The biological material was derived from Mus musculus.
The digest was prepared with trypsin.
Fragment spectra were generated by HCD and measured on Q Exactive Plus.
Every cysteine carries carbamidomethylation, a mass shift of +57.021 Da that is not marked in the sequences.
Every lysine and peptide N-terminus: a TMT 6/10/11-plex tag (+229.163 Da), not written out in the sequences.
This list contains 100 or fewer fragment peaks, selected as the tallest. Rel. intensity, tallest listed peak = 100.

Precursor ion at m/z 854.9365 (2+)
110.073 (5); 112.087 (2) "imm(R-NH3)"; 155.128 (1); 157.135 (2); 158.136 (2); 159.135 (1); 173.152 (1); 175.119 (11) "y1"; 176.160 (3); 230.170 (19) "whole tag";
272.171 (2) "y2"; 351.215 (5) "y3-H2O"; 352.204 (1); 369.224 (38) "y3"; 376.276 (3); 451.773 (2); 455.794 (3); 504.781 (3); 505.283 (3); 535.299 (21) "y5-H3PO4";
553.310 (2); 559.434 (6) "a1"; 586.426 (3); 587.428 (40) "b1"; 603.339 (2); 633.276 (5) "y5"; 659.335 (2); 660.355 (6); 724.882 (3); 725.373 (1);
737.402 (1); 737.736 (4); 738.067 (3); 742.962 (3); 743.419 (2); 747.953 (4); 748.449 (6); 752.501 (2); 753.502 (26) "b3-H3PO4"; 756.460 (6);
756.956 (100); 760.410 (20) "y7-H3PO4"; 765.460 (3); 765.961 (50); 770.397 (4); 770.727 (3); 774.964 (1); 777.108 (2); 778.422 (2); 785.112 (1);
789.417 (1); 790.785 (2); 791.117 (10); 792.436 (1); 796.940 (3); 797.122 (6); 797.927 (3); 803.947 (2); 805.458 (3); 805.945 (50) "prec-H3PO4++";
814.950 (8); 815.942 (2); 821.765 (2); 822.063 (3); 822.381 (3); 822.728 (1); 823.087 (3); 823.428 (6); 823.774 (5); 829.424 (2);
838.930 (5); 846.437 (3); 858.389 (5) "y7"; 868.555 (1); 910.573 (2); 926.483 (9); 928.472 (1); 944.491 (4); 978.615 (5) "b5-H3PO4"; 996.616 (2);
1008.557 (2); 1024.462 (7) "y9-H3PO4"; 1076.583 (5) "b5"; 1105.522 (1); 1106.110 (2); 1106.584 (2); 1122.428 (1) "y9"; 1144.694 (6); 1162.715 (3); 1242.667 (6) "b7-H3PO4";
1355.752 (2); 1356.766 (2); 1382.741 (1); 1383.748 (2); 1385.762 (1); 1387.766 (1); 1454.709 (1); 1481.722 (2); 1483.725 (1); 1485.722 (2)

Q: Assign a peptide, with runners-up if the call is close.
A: {"KPS(ph)PQPS(ph)PPR": "99%"}

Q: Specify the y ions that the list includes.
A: y1, y2, y3, y5, y7 and y9.